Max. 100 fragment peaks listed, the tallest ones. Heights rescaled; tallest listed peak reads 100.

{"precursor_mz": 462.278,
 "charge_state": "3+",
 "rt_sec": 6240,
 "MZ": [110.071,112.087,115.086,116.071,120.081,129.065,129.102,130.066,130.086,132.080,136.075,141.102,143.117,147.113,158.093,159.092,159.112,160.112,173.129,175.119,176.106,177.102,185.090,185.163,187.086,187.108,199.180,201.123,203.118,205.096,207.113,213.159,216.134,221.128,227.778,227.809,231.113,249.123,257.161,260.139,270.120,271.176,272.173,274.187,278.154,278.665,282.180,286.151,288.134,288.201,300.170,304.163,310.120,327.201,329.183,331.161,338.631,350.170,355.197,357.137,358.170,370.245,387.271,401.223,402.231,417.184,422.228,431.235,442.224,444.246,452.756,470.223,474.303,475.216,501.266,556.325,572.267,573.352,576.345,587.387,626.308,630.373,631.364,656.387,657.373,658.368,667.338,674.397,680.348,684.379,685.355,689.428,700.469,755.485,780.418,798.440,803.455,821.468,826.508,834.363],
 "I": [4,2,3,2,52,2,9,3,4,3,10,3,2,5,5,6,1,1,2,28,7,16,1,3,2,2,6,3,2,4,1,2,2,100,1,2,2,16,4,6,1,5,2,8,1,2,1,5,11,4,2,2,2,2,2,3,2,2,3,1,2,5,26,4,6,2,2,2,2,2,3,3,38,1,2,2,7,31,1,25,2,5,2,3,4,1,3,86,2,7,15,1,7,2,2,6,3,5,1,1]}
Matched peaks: y1 175.119, y2 288.201, y3 387.271, y4 474.303, y5 587.387, y6 700.469, b2 216.134, b3 331.161, b6 572.267, b7 685.355, b8 798.440, y1-NH3 158.093, y2-NH3 271.176, y3-NH3 370.245, y11-H2O++ 576.345, b5-H2O++ 249.123, b7-H2O 667.338, b8-H2O 780.418, int(PSGL) 355.197, int(DPSG) 357.137, Imm-R-NH3 112.087
Matches:
1) SKDPSGLLISVIR (prob. 0.99)
Chemical formula: C61H109N17O19 | Calculated mass: 1383.8086 Da | Bond coverage: 9 of 12 | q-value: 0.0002 | From protein: Exocyst complex component 4 (Exoc4, O35382) | Protein positions: 17-29 | Species: Mus musculus | Residues whose order the peaks leave open: S1-K2, P4-G6
Likely also present: TFTWLVR/2 at m/z 461.76, with y2 274.187, b3 350.170, y4 573.352, y5 674.397, y6 821.468

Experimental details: Sample species: Mus musculus. enzyme=trypsin. Mass spectrometer Orbitrap Exploris 480, fragmentation HCD.